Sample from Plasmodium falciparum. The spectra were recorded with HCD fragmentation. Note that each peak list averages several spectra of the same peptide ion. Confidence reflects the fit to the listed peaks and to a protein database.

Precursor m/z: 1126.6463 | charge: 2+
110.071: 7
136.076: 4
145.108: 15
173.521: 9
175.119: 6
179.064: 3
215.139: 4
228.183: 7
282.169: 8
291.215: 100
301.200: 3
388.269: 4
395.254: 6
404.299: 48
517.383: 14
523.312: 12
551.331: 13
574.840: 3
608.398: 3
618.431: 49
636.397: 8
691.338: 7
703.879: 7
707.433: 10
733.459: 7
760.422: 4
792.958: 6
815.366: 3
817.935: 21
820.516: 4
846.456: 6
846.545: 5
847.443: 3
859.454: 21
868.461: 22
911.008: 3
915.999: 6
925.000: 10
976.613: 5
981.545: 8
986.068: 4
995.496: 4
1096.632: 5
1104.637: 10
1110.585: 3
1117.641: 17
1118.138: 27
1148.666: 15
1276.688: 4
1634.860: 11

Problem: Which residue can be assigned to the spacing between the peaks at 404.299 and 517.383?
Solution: Between the peaks lies a gap of 113.084, matching leucine or isoleucine (L/I), for which the residue mass is 113.084.

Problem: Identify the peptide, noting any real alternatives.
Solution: (+144.10)-HLQLAIRGDEELDTLIK(+144.10)
Conf.: 99%

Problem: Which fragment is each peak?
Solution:
* 291.215 = y1+
* 404.299 = y2+
* 517.383 = y3+
* 618.431 = y4+
* 733.459 = y5+
* 846.545 = y6+
* 1104.637 = y8+
* 1276.688 = y10+
* 986.068 = y16++
* 282.169 = b1+
* 395.254 = b2+
* 523.312 = b3+
* 636.397 = b4+
* 707.433 = b5+
* 820.516 = b6+
* 976.613 = b7+
* 1148.666 = b9+
* 574.840 = b9++
* 703.879 = b11++
* 760.422 = b12++
* 1634.860 = b13+
* 817.935 = b13++
* 868.461 = b14++
* 925.000 = b15++
* 981.545 = b16++
* 859.454 = b14-H2O++
* 915.999 = b15-H2O++
* 608.398 = a4+
* 1117.641 = precursor-H2O++
* 1118.138 = precursor-NH3++
* 215.139 = internal TL
* 110.071 = imm(H)
* 145.108 = cleaved tag